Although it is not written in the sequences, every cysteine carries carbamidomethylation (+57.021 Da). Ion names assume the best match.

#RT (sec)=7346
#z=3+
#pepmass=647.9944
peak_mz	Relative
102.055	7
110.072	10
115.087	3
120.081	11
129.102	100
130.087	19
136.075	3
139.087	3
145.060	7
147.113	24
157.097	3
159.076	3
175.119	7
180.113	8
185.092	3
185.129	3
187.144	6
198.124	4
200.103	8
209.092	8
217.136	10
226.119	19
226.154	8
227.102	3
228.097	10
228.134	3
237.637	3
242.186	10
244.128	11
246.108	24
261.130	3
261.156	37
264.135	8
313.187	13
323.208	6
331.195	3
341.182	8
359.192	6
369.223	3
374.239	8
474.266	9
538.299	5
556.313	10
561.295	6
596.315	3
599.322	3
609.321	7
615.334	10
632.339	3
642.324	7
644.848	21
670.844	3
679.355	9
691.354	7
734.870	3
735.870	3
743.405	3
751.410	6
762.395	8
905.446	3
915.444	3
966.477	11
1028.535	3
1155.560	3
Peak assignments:
y1: 147.113
y2: 261.156
y3: 374.239
y7: 762.395
y9: 966.477
y11 2+: 596.315
y12 2+: 644.848
b2: 145.060
b3: 246.108
b4: 359.192
y1-H2O: 129.102
y1-NH3: 130.087
y2-NH3: 244.128
y13-H3PO4 2+: 679.355
y14-H3PO4 2+: 743.405
b3-H2O: 228.097
b4-H2O: 341.182
b6-H3PO4: 556.313
b12-H3PO4 2+: 599.322
a4: 331.195
prec-H3PO4 3+: 615.334
prec-NH3 3+: 642.324
int. GT: 159.076
int. AI: 185.129
int. PK: 226.154
int. IN: 228.134
int. LK: 242.186
int. PPK: 323.208
immonium F: 120.081
Candidates: {"SGTLKS[Phospho]PPKGFDTTAINK": "99%"}
Modified residues: phosphorylation on S6 | Formula: C82H137N22O30P | Monoisotopic mass: 1940.9609 Da | Mass error: +0.3 ppm | Source protein: Rho guanine nucleotide exchange factor 7 (ARHGEF7, Q14155) | Position in protein: 252-269 | Taxon: Homo sapiens | Neutral mass: 1940.961 Da | Stretches of unproven order: S1-G2, K5-S6, P8-K9, G10-F11, D12-A15

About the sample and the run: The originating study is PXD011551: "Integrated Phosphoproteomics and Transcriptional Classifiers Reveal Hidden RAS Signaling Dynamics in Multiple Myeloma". The sample derives from Homo sapiens. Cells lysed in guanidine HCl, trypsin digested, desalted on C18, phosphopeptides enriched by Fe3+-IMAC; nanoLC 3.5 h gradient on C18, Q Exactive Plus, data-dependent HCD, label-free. Experimental condition: health: multiple myeloma; strain: AMO-1; extract: phosphopeptide enrichment (Fe3+-IMAC). Digested with trypsin. Which instrument and fragmentation? Q Exactive Plus and HCD.